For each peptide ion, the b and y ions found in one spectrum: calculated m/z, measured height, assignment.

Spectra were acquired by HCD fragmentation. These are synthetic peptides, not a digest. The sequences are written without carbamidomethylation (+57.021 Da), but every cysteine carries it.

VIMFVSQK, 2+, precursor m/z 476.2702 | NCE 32
147.1128  8 y1
213.1598  43 b2
275.1714  11 y2
304.6738  1 y5²⁺
344.2002  5 b3
362.2034  48 y3
370.1940  1 y6²⁺
461.2718  25 y4
491.2686  1 b4
590.3371  1 b5
608.3402  39 y5
739.3807  100 y6
852.4648  13 y7

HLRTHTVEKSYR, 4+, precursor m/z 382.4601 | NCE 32
175.1190  34 y1
204.1293  2 b3²⁺
213.1108  4 y3²⁺
215.7908  1 b5³⁺
249.4734  2 b6³⁺
251.1503  8 b2
254.6532  2 b4²⁺
277.1583  2 y4²⁺
323.1826  28 b5²⁺
325.5104  1 b8³⁺
338.1823  31 y2
368.2087  1 b9³⁺
373.7065  38 b6²⁺
391.2138  3 y6²⁺
397.2194  2 b10³⁺
407.2514  1 b3
423.2407  12 b7²⁺
425.2143  100 y3
463.9247  2 y11³⁺
487.7620  9 b8²⁺
508.2990  6 b4
553.3093  22 y4
645.3580  10 b5
682.3519  13 y5
746.4056  3 b6
781.4203  2 y6
845.4741  1 b7
974.5167  1 b8

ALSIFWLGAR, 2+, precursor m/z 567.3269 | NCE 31
175.1190  6 y1
185.1284  28 b2
246.1561  3 y2
272.1605  21 b3
303.1775  19 y3
375.2083  6 y6²⁺
385.2445  2 b4
416.2616  21 y4
532.3130  1 b5
602.3409  44 y5
749.4093  100 y6
862.4934  21 y7
949.5254  84 y8
959.5349  1 b9

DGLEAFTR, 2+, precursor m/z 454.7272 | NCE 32
173.0557  10 b2
175.1190  12 y1
247.6397  1 y4²⁺
276.1666  8 y2
286.1397  10 b3
312.1610  1 y5²⁺
368.7030  1 y6²⁺
415.1823  2 b4
423.2350  22 y3
486.2195  1 b5
494.2722  69 y4
623.3148  100 y5
736.3988  7 y6
793.4203  1 y7

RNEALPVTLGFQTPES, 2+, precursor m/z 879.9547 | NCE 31
106.0499  1 y1
235.0925  6 y2
271.1513  1 b2
332.1452  100 y3
400.1939  6 b3
433.1929  22 y4
441.2456  4 b8²⁺
471.2310  11 b4
497.7876  1 b9²⁺
526.2984  7 b10²⁺
561.2515  2 y5
584.3151  60 b5
599.8326  1 b11²⁺
663.8619  1 b12²⁺
681.3679  2 b6
708.3199  1 y6
714.3857  2 b13²⁺
765.3414  1 y7
780.4363  16 b7
827.4334  1 b15²⁺
878.4254  1 y8
881.4839  13 b8
979.4731  1 y9
994.5680  14 b9
1051.5895  15 b10
1175.5942  2 y11
1198.6578  11 b11
1326.7164  11 b12
1427.7642  18 b13

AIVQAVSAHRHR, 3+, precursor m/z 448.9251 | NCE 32
175.1190  40 y1
185.1284  21 b2
312.1779  4 y2
382.2072  6 y6²⁺
431.7414  9 y7²⁺
467.2599  42 y8²⁺
531.2892  64 y9²⁺
580.8234  100 y10²⁺

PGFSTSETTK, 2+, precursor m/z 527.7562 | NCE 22
147.1128  31 y1
155.0815  100 b2
248.1605  10 y2
302.1499  75 b3
349.2082  14 y3
389.1819  24 b4
450.7191  18 y8²⁺
478.2508  8 y4
490.2296  18 b5
565.2828  22 y5
666.3304  47 y6
753.3625  87 y7
900.4309  77 y8
908.3996  10 b9
957.4524  92 y9

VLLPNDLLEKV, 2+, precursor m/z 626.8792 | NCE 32
118.0863  1 y1
213.1598  100 b2
246.1812  8 y2
326.2438  6 b3
375.2238  5 y3
415.7346  1 y7²⁺
464.2609  37 y8²⁺
488.3079  6 y4
520.8030  10 y9²⁺
601.3920  5 y5
652.3665  1 b6
716.4189  5 y6
765.4505  1 b7
830.4618  8 y7
927.5146  73 y8
1040.5986  18 y9
1153.6827  3 y10

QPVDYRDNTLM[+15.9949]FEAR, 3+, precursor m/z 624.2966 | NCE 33
175.1190  29 y1
226.1186  2 b2
246.1561  100 y2
261.6372  2 y4²⁺
325.1870  3 b3
335.1549  5 y5²⁺
375.1987  17 y3
380.1928  3 b6²⁺
391.6969  3 y6²⁺
442.2207  2 y7²⁺
522.2671  83 y4
634.8062  16 y10²⁺
669.3025  97 y5
716.3379  78 y11²⁺
759.3784  5 b6
773.8514  40 y12²⁺
782.3865  20 y6
823.3856  31 y13²⁺
871.9120  6 y14²⁺
874.4053  4 b7
883.4342  4 y7
997.4772  3 y8
1112.5040  3 y9

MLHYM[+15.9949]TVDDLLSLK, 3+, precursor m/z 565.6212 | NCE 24
147.1128  9 y1
245.1318  3 b2
260.1969  3 y2
346.6484  3 b5²⁺
347.2289  11 y3
382.1907  3 b3
397.1722  14 b6²⁺
402.2291  2 y7²⁺
446.7064  4 b7²⁺
460.3130  13 y4
502.2871  1 y9²⁺
504.2199  3 b8²⁺
545.2541  2 b4
561.7333  4 b9²⁺
573.3970  9 y5
688.4240  17 y6
692.2895  8 b5
725.8660  5 y12²⁺
782.4080  5 y13²⁺
793.3372  25 b6
803.4509  100 y7
892.4056  2 b7
902.5193  8 y8
1003.5670  3 y9
1007.4325  1 b8
1122.4595  2 b9
1235.5435  2 b10